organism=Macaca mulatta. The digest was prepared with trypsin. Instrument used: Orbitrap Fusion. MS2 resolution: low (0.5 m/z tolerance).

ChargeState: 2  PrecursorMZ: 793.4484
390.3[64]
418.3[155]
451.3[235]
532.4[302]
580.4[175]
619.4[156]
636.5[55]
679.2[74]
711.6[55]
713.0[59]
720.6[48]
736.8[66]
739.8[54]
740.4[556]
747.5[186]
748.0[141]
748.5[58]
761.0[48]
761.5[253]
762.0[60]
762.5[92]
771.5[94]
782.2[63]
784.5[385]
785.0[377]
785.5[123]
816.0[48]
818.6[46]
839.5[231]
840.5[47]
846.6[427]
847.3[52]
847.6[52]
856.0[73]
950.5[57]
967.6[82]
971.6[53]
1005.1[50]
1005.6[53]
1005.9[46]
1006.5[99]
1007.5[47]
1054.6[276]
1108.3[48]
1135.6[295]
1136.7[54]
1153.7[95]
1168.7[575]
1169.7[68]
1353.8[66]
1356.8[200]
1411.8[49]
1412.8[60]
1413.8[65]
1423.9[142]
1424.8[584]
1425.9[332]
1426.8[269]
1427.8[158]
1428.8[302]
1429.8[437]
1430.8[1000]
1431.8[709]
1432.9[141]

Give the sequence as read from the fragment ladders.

Precursor m/z 793.4484 at 2+ works out to 1584.882 Da neutral mass.

y series, read from the C-terminus, starting from water plus a proton (19.018):
y1 451.3: +432.3 = K(+304.21)
y2 580.4: +129.1 = E
y3 740.4: +160.0 = C(+57.02)
y4 839.5: +99.1 = V
y5 967.6: +128.1 = Q
y6 1054.6: +87.0 = S
y7 1168.7: +114.1 = N
Intact peptide (MH+) less the final y ion: 417.2 = L/I with the terminal +304.21

b series (read from the N-terminus; start 1.007, a proton):
b1 418.3: +417.3 = L/I with the terminal +304.21
b2 532.4: +114.1 = N
b3 619.4: +87.0 = S
b4 747.5: +128.1 = Q
b5 846.6: +99.1 = V
b6 1006.5: +159.9 = C(+57.02)
b7 1135.6: +129.1 = E
Step from the final b ion to the whole peptide (MH+ - H2O): 432.3 = K(+304.21)

The assignment is [+304.2071]-LNSQVC[+57.0215]EK[+304.2071], and calculation gives its mass as 1584.879 Da. Telling L from I takes more than these masses.

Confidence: 0.99
Ions assigned:
a1: 390.3
b1: 418.3
y1: 451.3
b2: 532.4
y2: 580.4
b3: 619.4
y3: 740.4
b4: 747.5
precursor-H2O²⁺: 784.5
a5: 818.6
y4: 839.5
y4 13C: 840.5
b5: 846.6
y5-NH3: 950.5
y5: 967.6
b6: 1006.5
b6 13C: 1007.5
y6: 1054.6
b7: 1135.6
b7 13C: 1136.7
y7: 1168.7
y7 13C: 1169.7